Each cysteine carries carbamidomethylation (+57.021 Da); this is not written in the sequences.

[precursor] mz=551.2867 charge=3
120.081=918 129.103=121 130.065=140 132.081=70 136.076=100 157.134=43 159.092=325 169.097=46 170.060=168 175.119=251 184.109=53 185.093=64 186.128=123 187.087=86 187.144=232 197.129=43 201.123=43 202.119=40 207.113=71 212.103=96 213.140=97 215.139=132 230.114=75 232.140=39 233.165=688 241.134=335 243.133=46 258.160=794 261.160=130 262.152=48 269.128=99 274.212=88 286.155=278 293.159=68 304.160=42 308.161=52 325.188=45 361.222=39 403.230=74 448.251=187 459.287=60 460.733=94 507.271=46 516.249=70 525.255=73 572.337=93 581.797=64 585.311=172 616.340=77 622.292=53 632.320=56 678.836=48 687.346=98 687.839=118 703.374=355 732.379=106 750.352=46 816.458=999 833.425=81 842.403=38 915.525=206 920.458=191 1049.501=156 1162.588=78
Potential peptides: {"FIQTLESTFHSVSR": "almost certain, 99%"}
Formula: C74H114N20O23
Monoisotopic mass: 1650.8366 Da
Precursor error: +1.0 ppm
From protein: Uncharacterized protein (MXAN_4968, Q1D2J9)
Species: Myxococcus xanthus
Neutral mass: 1650.838 Da
Order not fixed by the main ion series: F1-I2, T8-F9
What each peak is: 120.08 -> immonium F; 175.12 -> y1; 233.17 -> a2; 261.16 -> b2; 262.15 -> y2; 293.16 -> y5^2+; 361.22 -> y3; 448.25 -> y4; 460.73 -> y8^2+; 516.25 -> y9-H2O^2+; 525.26 -> y9^2+; 581.80 -> y10^2+; 585.31 -> y5; 632.32 -> y11^2+; 687.35 -> b12-NH3^2+; 687.84 -> y12-NH3^2+; 833.43 -> y7; 1049.50 -> y9; 1162.59 -> y10
Likely co-fragmented peptide: WVLSNVVER, 2+, precursor 551.31. Ions: 286.16 -> b2; 304.16 -> y2; 403.23 -> y3; 616.34 -> y5; 703.37 -> y6; 816.46 -> y7; 915.53 -> y8

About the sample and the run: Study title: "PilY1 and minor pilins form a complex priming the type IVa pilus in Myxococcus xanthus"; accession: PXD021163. Taxon: Myxococcus xanthus DK 1622. The sample: strain: DK1622 derivative. Enzymatic digestion was performed using trypsin. Analysis was carried out on Q Exactive.